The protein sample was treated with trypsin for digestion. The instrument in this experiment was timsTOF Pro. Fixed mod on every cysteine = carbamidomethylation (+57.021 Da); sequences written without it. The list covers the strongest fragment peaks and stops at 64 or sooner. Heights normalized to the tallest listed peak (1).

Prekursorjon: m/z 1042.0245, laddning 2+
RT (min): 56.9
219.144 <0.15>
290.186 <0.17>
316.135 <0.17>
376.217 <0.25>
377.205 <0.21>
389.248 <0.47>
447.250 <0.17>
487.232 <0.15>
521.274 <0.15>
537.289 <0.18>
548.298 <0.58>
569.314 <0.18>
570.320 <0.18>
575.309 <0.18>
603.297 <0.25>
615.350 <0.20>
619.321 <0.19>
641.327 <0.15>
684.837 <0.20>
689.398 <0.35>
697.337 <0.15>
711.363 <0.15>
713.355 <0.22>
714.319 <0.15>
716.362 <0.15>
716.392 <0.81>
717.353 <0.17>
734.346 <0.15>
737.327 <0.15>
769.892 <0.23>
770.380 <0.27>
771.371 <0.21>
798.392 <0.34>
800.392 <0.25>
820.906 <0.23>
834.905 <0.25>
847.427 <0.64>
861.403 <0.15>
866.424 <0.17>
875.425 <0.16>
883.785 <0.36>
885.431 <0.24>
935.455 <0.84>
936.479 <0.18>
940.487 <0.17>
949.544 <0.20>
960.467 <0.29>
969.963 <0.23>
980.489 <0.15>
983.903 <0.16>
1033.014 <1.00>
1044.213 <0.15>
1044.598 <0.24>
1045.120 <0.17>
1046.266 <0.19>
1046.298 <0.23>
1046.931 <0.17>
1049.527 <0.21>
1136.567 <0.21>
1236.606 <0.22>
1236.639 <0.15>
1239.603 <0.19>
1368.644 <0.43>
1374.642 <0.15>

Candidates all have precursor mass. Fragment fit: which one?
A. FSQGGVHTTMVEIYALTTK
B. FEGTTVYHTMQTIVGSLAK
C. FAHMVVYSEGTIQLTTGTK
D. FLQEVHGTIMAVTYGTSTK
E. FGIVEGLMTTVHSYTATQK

Answer: E

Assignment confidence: very strong, 99%
Fragment ions: 1033.01 [precursor-H2O^2] | 935.46 [y8] | 716.39 [b7] | 847.43 [b8] | 548.30 [y5] | 798.39 [y7] | 960.47 [b18-NH3^2] | 376.22 [y3] | 603.30 [b6] | 1236.61 [y11] | 1049.53 [b10] | 290.19 [a3] | 447.25 [y4] | 711.36 [y6]